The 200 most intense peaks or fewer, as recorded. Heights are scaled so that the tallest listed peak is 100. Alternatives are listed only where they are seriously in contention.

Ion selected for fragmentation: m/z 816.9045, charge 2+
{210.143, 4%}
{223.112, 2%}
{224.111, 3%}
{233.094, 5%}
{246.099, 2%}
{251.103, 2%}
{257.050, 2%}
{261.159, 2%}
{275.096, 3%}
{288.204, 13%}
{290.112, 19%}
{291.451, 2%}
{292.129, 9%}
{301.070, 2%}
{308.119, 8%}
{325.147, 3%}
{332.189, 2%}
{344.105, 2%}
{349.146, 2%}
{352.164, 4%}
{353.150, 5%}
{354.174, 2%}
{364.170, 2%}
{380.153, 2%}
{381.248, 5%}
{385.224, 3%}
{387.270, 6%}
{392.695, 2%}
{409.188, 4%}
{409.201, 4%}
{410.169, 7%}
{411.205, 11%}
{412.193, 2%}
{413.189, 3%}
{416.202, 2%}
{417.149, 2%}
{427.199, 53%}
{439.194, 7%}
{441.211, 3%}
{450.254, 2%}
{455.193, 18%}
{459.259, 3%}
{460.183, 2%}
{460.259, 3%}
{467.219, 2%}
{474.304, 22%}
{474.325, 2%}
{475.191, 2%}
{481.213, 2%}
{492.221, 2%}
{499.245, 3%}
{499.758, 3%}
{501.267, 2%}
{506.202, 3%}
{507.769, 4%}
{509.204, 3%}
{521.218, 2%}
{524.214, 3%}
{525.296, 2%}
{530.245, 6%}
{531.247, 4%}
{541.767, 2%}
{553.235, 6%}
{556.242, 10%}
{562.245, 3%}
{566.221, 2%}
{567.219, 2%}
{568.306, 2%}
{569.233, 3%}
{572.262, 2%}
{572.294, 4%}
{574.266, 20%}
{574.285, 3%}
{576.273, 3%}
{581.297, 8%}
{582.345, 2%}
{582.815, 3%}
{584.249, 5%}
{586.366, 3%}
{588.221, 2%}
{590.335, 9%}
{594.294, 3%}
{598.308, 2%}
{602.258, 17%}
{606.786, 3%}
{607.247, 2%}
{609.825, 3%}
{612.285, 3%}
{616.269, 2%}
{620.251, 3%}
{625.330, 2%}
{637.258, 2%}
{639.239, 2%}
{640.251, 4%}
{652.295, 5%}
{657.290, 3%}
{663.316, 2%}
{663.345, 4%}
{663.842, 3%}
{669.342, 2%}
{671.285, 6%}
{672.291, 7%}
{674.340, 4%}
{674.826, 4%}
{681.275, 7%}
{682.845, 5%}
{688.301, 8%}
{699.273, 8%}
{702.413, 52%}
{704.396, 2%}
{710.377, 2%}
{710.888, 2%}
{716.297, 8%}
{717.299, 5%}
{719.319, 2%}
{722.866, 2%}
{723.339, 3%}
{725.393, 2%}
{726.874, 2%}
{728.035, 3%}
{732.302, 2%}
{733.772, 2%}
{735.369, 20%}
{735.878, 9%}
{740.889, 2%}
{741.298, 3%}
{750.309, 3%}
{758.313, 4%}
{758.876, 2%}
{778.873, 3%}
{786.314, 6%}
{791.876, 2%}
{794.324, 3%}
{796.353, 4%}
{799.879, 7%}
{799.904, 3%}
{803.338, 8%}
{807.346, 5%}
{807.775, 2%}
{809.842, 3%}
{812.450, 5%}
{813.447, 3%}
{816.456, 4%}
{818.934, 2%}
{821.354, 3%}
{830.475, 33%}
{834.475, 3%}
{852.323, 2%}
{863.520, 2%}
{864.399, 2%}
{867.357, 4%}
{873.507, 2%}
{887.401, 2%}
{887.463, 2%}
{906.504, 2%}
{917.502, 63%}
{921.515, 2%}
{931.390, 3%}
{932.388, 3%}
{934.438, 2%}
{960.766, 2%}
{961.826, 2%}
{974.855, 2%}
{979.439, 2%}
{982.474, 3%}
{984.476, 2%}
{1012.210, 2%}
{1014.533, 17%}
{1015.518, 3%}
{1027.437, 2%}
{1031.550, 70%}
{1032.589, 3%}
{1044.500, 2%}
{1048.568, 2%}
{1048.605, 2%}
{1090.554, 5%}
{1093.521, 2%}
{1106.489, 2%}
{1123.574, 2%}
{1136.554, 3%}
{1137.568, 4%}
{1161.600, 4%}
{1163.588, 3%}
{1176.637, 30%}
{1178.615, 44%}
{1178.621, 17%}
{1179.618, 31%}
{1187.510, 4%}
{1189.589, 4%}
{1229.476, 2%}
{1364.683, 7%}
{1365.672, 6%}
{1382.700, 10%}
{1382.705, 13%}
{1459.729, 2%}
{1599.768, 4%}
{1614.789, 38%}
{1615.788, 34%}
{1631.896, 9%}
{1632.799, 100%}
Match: YSGFFNSQLDSVLR (prob. 0.99)
Chemical formula: C74H109N19O23
Calculated monoisotopic mass: 1631.7944 Da
Error: +0.0 ppm
Precursor neutral mass: 1631.794 Da
Order not shown by the fragments: L9-D10, L13-R14
Peak assignments: p (1632.799) | y_9 (1031.550) | y_8 (917.502) | a_4 (427.199) | y_6 (702.413) | y_10 (1178.615) | y_7 (830.475) | y_10 iso1 (1179.618) | y_4 (474.304) | y_13++ (735.369) | a_5 (574.266) | b_3-H2O (290.112) | b_4 (455.193) | y_9-NH3 (1014.533) | b_5 (602.258) | y_2 (288.204) | y_12 (1382.705) | internal-SGF (292.129) | y_10-NH3++ (581.297) | b_6-NH3 (699.273) | b_3 (308.119) | b_7 (803.338) | b_6 (716.297) | internal-SGFF (439.194) | y_12-H2O (1364.683) | y_3 (387.270) | b_7-NH3 (786.314) | y_12-H2O++ (682.845) | b_2-H2O (233.094) | b_6 iso1 (717.299) | y_7-H2O (812.450) | b_5-H2O (584.249) | y_11++ (663.345) | y_10-NH3 (1161.600) | y_9-NH3++ (507.769) | y_5-NH3 (572.294) | internal-GFF (352.164) | internal-FFN (409.188) | y_7-H2O iso1 (813.447) | y_8++ (459.259) | y_11++ iso1 (663.842) | b_8 iso1 (932.388) | b_8 (931.390) | y_8-H2O++ (450.254) | b_9-NH3 (1027.437) | b_2 (251.103)

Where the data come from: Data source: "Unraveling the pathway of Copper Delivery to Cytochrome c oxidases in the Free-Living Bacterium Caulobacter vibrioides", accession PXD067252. The sample was obtained from Caulobacter vibrioides NA1000. Experimental condition: strain: NA1000; material: whole cells. Cleaved with trypsin. Note that the instrument was timsTOF Pro.